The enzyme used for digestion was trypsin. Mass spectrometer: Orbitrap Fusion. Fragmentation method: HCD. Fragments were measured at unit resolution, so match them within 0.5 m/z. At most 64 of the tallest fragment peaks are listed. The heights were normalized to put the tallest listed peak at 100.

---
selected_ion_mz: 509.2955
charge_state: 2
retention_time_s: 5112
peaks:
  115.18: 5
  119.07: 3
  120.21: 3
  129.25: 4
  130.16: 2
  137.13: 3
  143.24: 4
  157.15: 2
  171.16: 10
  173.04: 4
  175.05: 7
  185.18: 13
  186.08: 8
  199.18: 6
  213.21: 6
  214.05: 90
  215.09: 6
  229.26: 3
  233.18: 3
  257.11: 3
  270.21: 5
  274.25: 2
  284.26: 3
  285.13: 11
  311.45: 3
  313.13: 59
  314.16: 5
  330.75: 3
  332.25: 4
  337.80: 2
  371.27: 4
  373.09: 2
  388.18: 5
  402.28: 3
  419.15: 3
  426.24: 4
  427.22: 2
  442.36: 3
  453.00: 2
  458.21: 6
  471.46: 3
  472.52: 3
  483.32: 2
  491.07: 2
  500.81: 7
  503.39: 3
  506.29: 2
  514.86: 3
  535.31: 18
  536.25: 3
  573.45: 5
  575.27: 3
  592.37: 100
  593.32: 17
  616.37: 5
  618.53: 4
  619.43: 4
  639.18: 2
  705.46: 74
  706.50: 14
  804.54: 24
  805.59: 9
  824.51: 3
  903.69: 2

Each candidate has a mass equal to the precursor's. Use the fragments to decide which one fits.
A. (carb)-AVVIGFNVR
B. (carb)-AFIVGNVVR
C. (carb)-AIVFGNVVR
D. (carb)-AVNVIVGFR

A, peptide (carb)-AVVIGFNVR. The matched b and y ions number 14 for A, 5 for B, 5 for C and 8 for D.

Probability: 90%
Fragment annotation:
b1 115.18
y1-H2O 157.15
y1 175.05
b2 214.05
y2 274.25
a3 285.13
b3 313.13
y3-NH3 371.27
y3 388.18
b4 426.24
b5 483.32
y4 535.31
y4 isotope 536.25
y5-NH3 575.27
y5 592.37
y5 isotope 593.32
y6 705.46
y6 isotope 706.50
y7 804.54
y7 isotope 805.59
y8 903.69